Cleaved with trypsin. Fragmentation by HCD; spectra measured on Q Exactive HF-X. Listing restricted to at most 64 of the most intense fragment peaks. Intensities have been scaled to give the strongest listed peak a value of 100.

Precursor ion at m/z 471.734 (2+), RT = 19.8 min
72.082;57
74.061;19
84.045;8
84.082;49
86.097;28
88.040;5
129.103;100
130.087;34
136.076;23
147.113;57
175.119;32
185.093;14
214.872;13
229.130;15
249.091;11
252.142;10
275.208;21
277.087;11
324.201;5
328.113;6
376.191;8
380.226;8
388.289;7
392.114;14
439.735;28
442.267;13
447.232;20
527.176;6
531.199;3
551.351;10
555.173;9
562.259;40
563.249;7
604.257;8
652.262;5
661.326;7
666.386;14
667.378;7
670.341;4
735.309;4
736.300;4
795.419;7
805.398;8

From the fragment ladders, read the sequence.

Charge 2+ and m/z 471.734 put the neutral mass of the precursor at 941.453 Da.

Reading the y ions from the C-terminus, with water plus a proton (19.018) as the start:
y1 147.113: +128.095 = K
y2 275.208: +128.095 = K
y3 388.289: +113.081 = L/I
y4 551.351: +163.062 = Y
y5 666.386: +115.035 = D
y6 795.419: +129.033 = E
Spacing between the final y ion and MH+: 147.04 = M(+15.99)

Start at 1.007 (a proton) and follow the b series from the N-terminus:
b2 277.087: +276.080 = possibly E + M(+15.99) (order not shown)
b3 392.114: +115.027 = D
b4 555.173: +163.059 = Y
Delta (MH+ - H2O - last b): 369.28 = a gap, left open

The spectrum is assigned to M(ox)EDYIKK, calculated mass 941.453 Da. The masses do not tell L from I, so that choice is not read from the ladders.

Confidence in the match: 99%
Annotation: 147.113 -> y1; 275.208 -> y2; 388.289 -> y3; 551.351 -> y4; 666.386 -> y5; 795.419 -> y6; 277.087 -> b2; 392.114 -> b3; 555.173 -> b4; 129.103 -> y1-H2O; 130.087 -> y1-NH3; 328.113 -> b3-CH4SO; 249.091 -> a2; 439.735 -> precursor-CH4SO++; 84.045 -> imm E-H2O; 84.082 -> imm K-NH3; 86.097 -> imm L/I; 88.040 -> imm D; 136.076 -> imm Y